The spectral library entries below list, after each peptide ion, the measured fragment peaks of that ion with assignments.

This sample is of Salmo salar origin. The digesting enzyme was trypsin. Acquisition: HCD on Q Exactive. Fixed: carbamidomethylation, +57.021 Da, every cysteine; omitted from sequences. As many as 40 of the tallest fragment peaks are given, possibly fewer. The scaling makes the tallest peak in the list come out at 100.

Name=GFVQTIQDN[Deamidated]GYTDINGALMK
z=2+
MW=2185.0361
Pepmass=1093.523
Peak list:
101.071,30 imm. Q
120.081,78 imm. F
129.102,32 y1-H2O+
130.086,22 y1-NH3+
136.076,23 imm. Y
147.113,42 y1+
177.102,76 a2+
187.144,33
200.139,23 int VQ-CO
205.097,100 b2+
212.103,43 int QT-H2O
228.134,99 int VQ
230.114,44 int QT
242.150,22 int IQ
244.165,33
259.144,28
272.170,22
278.153,44 y2+
288.135,21
304.164,51 b3+
306.145,26
311.172,42
387.202,20
391.236,30 y3+
401.218,29
500.285,32
515.260,34 b5-H2O+
519.293,36 y5+
533.273,42 b5+
628.342,31 b6-H2O+
633.339,51 y6+
728.359,28
746.416,31 y7+
962.492,21 y9+
971.510,29
1182.574,39 y11+
1297.592,27 y12+
1412.608,30 y13+
1491.787,41
1492.745,29
Match confidence: confident

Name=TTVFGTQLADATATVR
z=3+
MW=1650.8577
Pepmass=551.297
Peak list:
101.072,18 imm. Q
110.072,12
120.081,100 imm. F
129.066,11
130.087,27
141.066,10 int GT-H2O
158.093,12 y1-NH3+
159.077,15 int GT
159.092,9
173.129,23 int TV-CO
175.105,17 a2+
175.121,44 y1+
185.092,32 b2-H2O+
187.072,11 int AD
191.118,9
201.124,11 int TV
203.103,26 b2+
212.103,12
219.150,12
235.122,18
284.161,36 b3-H2O+
338.183,12
359.184,9
375.237,20 y3+
446.274,40 y4+
451.268,16
535.227,10
547.320,44 y5+
589.297,9 b6-H2O+
618.359,52 y6+
699.383,30
700.374,12
715.373,11 y7-H2O+
717.357,19 b7-H2O+
733.385,76 y7+
735.367,18 b7+
770.420,14
786.409,12 y8-H2O+
804.421,46 y8+
917.504,20 y9+
Match confidence: fairly confident

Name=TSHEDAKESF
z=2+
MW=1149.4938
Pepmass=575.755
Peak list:
102.056,10 imm. E
110.072,96 imm. H
120.081,47 imm. F
129.103,80
161.093,24 a2+
166.087,89 y1+
189.087,13 b2+
200.140,19 int AK
207.113,13
217.082,12 int ES
225.099,17 int SH
235.108,10 y2-H2O+
253.119,64 y2+
267.109,35 int HE
290.124,14
308.136,24 b3-H2O+
326.147,35 b3+
346.655,20
355.659,17
382.137,15 int HED
399.176,26
408.185,10
444.210,11 int EDAK
453.171,10 int HEDA
455.190,18 b4+
472.710,15 y8-H2O++
481.715,100 y8++
493.221,11
510.256,13 y4+
525.230,12 y9++
555.242,17
566.747,14 precursor-H2O++
570.214,20 b5+
573.255,15
581.276,16
641.250,23 b6+
692.298,13
696.318,14 y6+
825.359,19 y7+
880.376,11 b8-H2O+
Match confidence: confident